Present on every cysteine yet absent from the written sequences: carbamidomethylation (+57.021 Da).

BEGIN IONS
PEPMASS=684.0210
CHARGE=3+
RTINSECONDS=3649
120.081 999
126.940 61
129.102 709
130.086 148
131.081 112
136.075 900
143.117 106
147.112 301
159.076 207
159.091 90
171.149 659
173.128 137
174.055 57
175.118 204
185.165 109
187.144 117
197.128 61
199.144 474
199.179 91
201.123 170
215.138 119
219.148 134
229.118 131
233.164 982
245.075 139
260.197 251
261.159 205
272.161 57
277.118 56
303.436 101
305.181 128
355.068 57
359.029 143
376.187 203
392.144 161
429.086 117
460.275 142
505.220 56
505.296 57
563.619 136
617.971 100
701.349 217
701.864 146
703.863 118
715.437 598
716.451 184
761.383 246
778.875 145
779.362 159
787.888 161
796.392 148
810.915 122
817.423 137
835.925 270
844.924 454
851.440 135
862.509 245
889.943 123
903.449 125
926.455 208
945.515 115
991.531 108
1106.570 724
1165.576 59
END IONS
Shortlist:
#1 VVYPW[Trp->Kynurenin]GGDNIKEIDAELK 0.40
#2 something unlisted 0.60
Measured neutral mass: 2049.041 Da
Peak labels: y1-H2O at 129.102, y1-NH3 at 130.086, immonium Y at 136.075, y1 at 147.112, immonium W at 159.091, a2 at 171.149, b2 at 199.144, y2 at 260.197, y4 at 460.275, y15+++ at 563.619, y16+++ at 617.971, y14-NH3++ at 787.888, y14++ at 796.392, y7 at 817.423, y15-H2O++ at 835.925, y15++ at 844.924, y16++ at 926.455, y8 at 945.515

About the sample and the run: Proteolytic enzyme: trypsin. The spectra were recorded with HCD fragmentation.